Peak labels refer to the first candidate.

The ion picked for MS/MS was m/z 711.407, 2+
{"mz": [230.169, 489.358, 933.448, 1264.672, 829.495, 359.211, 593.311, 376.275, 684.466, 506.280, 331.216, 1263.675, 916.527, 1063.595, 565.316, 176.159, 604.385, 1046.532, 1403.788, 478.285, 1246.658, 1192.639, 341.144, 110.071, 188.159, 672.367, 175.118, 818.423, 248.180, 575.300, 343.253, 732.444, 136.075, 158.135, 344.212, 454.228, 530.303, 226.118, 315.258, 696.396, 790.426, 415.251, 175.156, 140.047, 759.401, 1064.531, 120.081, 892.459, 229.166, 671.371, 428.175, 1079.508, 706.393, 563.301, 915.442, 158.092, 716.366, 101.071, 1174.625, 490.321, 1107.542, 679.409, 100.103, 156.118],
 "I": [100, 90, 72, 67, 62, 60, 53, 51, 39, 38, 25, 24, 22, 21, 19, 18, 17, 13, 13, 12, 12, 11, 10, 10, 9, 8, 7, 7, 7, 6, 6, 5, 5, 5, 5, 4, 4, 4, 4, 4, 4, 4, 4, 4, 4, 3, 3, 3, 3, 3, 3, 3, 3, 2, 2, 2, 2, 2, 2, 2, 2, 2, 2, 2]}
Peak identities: y1 (376.275) | y2 (489.358) | y3 (604.385) | y4 (732.444) | y5 (829.495) | y5^2 (415.251) | y6 (916.527) | y7 (1063.595) | b1 (359.211) | b2 (506.280) | b3 (593.311) | b5 (818.423) | b6 (933.448) | b7 (1046.532) | b3-H2O (575.300) | b6-H2O (915.442) | a1 (331.216) | a2 (478.285) | a3 (565.316) | a5 (790.426) | int(PQ) (226.118) | int(PQD) (341.144) | int(SPQD) (428.175) | int(PQDI) (454.228) | Q immonium (101.071) | F immonium (120.081) | cleaved tag (230.169)
Ranking: {"[TMT6plex]-EFSPQDIK[TMT6plex]": "99%"}
PTMs: a TMT 6/10/11-plex tag on the N-terminus and a TMT 6/10/11-plex tag on K8; Formula: C59[13C]8H106N12[15N]2O19; Intensity explained: 70%; Bond coverage: 7 of 7; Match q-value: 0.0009; From protein: Metalloendopeptidase (NEMVEDRAFT_v1g98917, A7RZN5); Protein positions: 167-174; Taxon: Nematostella vectensis; Measured neutral mass: 1420.799 Da

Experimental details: Species sampled: Nematostella vectensis. The study defines the extracellular matrix proteome (matrisome) of the sea anemone Nematostella vectensis and how it changes across life stages. Decellularized mesoglea from planula larvae (3 dpf), primary polyps (10 dpf) and adults was analysed in biological triplicates by TMT9plex quantitative proteomics with high pH fractionation. The sample: material: decellularized mesoglea (extracellular matrix). Proteolysis was carried out with trypsin. MS used: Q Exactive.